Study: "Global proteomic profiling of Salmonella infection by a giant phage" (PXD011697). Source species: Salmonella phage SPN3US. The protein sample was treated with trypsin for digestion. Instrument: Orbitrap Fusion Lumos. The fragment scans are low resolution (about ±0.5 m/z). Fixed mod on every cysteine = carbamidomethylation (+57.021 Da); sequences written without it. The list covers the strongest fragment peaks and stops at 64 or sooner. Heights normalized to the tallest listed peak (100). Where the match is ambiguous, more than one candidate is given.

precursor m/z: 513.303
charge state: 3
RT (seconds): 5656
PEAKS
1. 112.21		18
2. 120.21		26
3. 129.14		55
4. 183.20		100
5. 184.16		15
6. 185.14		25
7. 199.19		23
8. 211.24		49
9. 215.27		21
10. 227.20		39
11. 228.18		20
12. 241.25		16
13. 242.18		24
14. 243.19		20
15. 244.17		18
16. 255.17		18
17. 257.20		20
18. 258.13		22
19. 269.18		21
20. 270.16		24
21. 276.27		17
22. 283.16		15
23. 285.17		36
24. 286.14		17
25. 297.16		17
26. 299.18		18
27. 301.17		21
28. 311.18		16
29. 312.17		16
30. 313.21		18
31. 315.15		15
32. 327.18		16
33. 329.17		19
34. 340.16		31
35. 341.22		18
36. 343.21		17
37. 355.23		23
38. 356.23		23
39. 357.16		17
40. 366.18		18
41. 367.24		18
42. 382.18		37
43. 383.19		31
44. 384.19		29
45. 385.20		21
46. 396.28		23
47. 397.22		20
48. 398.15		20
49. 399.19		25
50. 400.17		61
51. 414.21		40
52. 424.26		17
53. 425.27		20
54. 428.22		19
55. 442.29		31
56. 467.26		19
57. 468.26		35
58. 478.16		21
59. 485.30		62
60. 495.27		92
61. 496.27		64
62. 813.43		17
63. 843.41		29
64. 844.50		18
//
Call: QREALGGRTLLAPR, 0.99
Elemental formula: C65H116N24O19; Theoretical neutral mass: 1536.8849 Da; Matched intensity: 17%; Backbone bonds with an ion: 4 of 13; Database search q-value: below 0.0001; Order not shown by the fragments: Q1-R2, A4-G6, G7-L11, A12-R14
Labelled peaks:
343.21	y3 +APR
442.29	y8++
285.17	b2 +QR
414.21	b3 +E
255.17	y2-NH3
396.28	b3-H2O
467.26	b4-H2O
468.26	b4-NH3
257.20	a2
485.30	b4 or b9++